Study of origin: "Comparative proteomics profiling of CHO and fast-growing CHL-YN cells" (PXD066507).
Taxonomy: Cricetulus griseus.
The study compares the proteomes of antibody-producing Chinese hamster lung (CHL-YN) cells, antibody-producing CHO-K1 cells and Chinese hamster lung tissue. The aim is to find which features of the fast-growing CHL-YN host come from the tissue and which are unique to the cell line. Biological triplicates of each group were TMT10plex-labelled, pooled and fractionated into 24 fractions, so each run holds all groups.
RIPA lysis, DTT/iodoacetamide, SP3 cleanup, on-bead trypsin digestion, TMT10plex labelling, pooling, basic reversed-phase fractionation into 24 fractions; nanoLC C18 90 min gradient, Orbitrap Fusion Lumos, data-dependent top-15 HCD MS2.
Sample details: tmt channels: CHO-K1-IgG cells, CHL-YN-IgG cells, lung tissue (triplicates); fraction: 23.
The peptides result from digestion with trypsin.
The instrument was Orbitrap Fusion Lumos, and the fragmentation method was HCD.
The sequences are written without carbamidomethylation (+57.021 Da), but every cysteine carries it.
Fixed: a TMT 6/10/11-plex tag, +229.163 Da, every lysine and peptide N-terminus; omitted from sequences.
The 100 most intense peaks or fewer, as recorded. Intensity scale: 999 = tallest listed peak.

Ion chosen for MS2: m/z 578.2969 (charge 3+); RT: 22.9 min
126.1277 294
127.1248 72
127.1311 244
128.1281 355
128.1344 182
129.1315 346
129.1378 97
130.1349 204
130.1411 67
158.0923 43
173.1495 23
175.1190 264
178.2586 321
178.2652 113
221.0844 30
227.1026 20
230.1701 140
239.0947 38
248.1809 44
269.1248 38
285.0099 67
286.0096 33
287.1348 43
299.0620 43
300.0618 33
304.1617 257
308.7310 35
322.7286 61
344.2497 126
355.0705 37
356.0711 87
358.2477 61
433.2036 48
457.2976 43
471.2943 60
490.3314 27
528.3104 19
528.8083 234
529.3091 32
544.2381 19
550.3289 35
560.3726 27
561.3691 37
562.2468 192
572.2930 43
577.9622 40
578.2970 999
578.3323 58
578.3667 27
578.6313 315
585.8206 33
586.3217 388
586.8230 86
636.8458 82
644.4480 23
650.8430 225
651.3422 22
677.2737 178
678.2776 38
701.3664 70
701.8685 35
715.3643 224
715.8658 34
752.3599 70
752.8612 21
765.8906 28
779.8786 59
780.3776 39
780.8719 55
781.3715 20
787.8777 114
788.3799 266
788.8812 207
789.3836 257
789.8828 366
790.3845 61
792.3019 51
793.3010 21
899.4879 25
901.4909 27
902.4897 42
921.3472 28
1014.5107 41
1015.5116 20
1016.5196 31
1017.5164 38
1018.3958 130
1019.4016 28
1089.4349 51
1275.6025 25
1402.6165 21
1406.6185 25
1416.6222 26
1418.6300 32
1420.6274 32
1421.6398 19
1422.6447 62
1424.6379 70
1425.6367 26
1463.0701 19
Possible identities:
* GKAPEDDEEER 0.99
PTMs: only the fixed ones; Calculated mass: 1731.8681 Da; Precursor mass error: +0.4 ppm; Share of listed intensity explained: 63%; Cleavages seen: 9 of 10; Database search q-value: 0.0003; Protein match: Mitochondrial inner membrane m-AAA protease component paraplegin (Spg7, G3GRR9); Location: 118-128; Protein's organism: Cricetulus griseus
Labelled peaks: reporter 126.1277; reporter 127.1248; reporter 127.1311; reporter 128.1281; reporter 128.1344; reporter 129.1315; reporter 129.1378; reporter 130.1349; reporter 130.1411; y1-NH3 158.0923; y1 175.1190; internal PE 227.1026; cleaved tag 230.1701; y2-NH3 287.1348; y2 304.1617; b2++ 322.7286; b3++ 358.2477; y3 433.2036; b5++ 471.2943; b6++ 528.8083; b6++ iso1 529.3091; y4-H2O 544.2381; y4 562.2468; prec-H2O+++ 572.2930; prec+++ 578.2970; prec+++ iso1 578.6313; b7++ 586.3217; b7++ iso1 586.8230; b2 644.4480; b8++ 650.8430; b8++ iso1 651.3422; y5 677.2737; y5 iso1 678.2776; b9++ 715.3643; b9++ iso1 715.8658; b10++ 779.8786; b10++ iso1 780.3776; y6 792.3019; y6 iso1 793.3010; y7 921.3472; y8 1018.3958; y8 iso1 1019.4016; y9 1089.4349